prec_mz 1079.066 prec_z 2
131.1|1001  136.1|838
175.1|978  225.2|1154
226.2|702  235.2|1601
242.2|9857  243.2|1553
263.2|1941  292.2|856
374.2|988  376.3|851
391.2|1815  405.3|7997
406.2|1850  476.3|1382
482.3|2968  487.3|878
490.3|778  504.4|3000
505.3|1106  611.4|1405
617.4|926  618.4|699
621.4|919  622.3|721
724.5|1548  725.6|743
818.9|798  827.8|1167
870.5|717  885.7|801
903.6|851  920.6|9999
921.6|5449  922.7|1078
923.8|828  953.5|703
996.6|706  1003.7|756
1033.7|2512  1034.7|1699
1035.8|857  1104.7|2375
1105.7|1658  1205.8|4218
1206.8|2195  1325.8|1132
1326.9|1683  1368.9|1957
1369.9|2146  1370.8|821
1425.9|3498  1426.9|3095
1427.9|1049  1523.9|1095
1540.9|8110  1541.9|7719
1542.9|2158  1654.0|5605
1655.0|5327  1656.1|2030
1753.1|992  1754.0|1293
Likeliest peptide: IQYVLN[+0.9840]GYTALPVLEGYSR [85%]; else something else [15%]
Modified residues: deamidation on N6
Chemical formula: C100H153N23O30
Calculated mass: 2156.1154 Da
Intensity explained: 77%
Bond coverage: 14 of 18
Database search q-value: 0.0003
Source protein: Uncharacterized protein (TGME49_309760, A0A125YL18)
Protein positions: 146-164
Protein's organism: Toxoplasma gondii
Measured neutral mass: 2156.117 Da
Peak labels: y8 at 920.6 | b2 at 242.2 | y14 at 1540.9 | b3 at 405.3 | y14 iso1 at 1541.9 | y15 at 1654.0 | y8 iso1 at 921.6 | y15 iso1 at 1655.0 | y11 at 1205.8 | y13 at 1425.9 | y13 iso1 at 1426.9 | b4 at 504.4 | y4 at 482.3 | y9 at 1033.7 | y10 at 1104.7 | y11 iso1 at 1206.8 | y12 at 1368.9 | b3 iso1 at 406.2 | y9 iso1 at 1034.7 | y10 iso1 at 1105.7 | y6 at 724.5 | y5 at 611.4 | a4 at 476.3 | y16 iso1 at 1754.0 | y15^2 at 827.8 | b2-NH3 at 225.2 | b4 iso1 at 505.3 | y14-NH3 at 1523.9 | y16 at 1753.1 | y1 at 175.1 | b5 at 617.4 | b4-NH3 at 487.3 | y8-NH3 at 903.6 | immonium Y at 136.1 | y6 iso1 at 725.6

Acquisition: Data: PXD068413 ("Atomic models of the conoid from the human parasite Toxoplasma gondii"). The biological material was derived from Toxoplasma gondii. The peptides result from digestion with trypsin. Which instrument? Orbitrap Eclipse. Expect fragment mass errors of up to 0.5 m/z.